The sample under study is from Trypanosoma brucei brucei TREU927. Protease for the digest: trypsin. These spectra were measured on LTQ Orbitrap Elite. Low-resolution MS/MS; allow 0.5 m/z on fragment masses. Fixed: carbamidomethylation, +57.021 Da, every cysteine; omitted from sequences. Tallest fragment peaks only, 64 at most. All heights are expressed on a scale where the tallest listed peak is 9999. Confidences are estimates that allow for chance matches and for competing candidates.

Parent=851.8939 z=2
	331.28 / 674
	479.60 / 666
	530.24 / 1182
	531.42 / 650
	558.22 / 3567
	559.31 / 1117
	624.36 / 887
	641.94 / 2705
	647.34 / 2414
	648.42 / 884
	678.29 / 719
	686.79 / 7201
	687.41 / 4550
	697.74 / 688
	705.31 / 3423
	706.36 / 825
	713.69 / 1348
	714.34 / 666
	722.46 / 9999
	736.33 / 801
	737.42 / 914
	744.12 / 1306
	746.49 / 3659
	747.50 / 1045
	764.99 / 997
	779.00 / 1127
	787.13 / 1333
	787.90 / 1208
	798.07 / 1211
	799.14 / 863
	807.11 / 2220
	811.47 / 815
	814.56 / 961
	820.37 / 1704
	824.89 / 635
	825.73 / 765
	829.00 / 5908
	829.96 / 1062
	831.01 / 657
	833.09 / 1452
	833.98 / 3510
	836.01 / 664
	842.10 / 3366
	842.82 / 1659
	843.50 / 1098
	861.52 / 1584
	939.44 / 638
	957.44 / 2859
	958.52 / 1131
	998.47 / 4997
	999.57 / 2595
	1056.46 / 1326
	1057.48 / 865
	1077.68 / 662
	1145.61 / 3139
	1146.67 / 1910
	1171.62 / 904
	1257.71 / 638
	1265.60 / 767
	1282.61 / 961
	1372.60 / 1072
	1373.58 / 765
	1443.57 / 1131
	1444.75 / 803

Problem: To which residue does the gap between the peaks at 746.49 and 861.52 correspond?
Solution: The spacing of 115.03 matches aspartate (D), whose residue mass is 115.03.

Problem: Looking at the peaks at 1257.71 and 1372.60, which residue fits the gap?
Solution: The two peaks differ by 114.89; this matches aspartate (D), residue mass 115.03.

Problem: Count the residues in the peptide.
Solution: Its length is 15 residues.

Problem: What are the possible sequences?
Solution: [Acetyl]-SSGFHFHDVSNDAIK
Confidence in the match: 99%
Other candidates: none

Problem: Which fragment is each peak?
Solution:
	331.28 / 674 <y3>
	479.60 / 666 <unknown>
	530.24 / 1182 <a5>
	531.42 / 650 <unknown>
	558.22 / 3567 <b5>
	559.31 / 1117 <b5+i>
	624.36 / 887 <unknown>
	641.94 / 2705 <y11(2+)>
	647.34 / 2414 <y6>
	648.42 / 884 <y6+i>
	678.29 / 719 <unknown>
	686.79 / 7201 <b12(2+)>
	687.41 / 4550 <unknown>
	697.74 / 688 <unknown>
	705.31 / 3423 <b6>
	706.36 / 825 <b6+i>
	713.69 / 1348 <unknown>
	714.34 / 666 <unknown>
	722.46 / 9999 <b13(2+)>
	736.33 / 801 <unknown>
	737.42 / 914 <unknown>
	744.12 / 1306 <y13(2+)>
	746.49 / 3659 <y7>
	747.50 / 1045 <y7+i>
	764.99 / 997 <unknown>
	779.00 / 1127 <unknown>
	787.13 / 1333 <unknown>
	787.90 / 1208 <unknown>
	798.07 / 1211 <unknown>
	799.14 / 863 <unknown>
	807.11 / 2220 <unknown>
	811.47 / 815 <unknown>
	814.56 / 961 <unknown>
	820.37 / 1704 <unknown>
	824.89 / 635 <unknown>
	825.73 / 765 <unknown>
	829.00 / 5908 <unknown>
	829.96 / 1062 <unknown>
	831.01 / 657 <unknown>
	833.09 / 1452 <unknown>
	833.98 / 3510 <unknown>
	836.01 / 664 <unknown>
	842.10 / 3366 <unknown>
	842.82 / 1659 <p-H2O(2+)>
	843.50 / 1098 <unknown>
	861.52 / 1584 <y8>
	939.44 / 638 <b8-H2O>
	957.44 / 2859 <b8>
	958.52 / 1131 <b8+i>
	998.47 / 4997 <y9>
	999.57 / 2595 <y9+i>
	1056.46 / 1326 <b9>
	1057.48 / 865 <b9+i>
	1077.68 / 662 <unknown>
	1145.61 / 3139 <y10>
	1146.67 / 1910 <y10+i>
	1171.62 / 904 <unknown>
	1257.71 / 638 <b11>
	1265.60 / 767 <y11-NH3>
	1282.61 / 961 <y11>
	1372.60 / 1072 <b12>
	1373.58 / 765 <b12+i>
	1443.57 / 1131 <b13>
	1444.75 / 803 <b13+i>

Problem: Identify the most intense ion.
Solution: The peak at m/z 722.46 comes from b13(2+), that is, the first 13 residues (SSGFHFHDVSNDA), charge 2+.

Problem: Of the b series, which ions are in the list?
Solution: b5, b6, b8, b9, b11, b12 and b13.

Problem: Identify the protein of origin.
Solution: Uncharacterized protein (Tb05.27M3.50, Q57Z84), residues 2 to 16.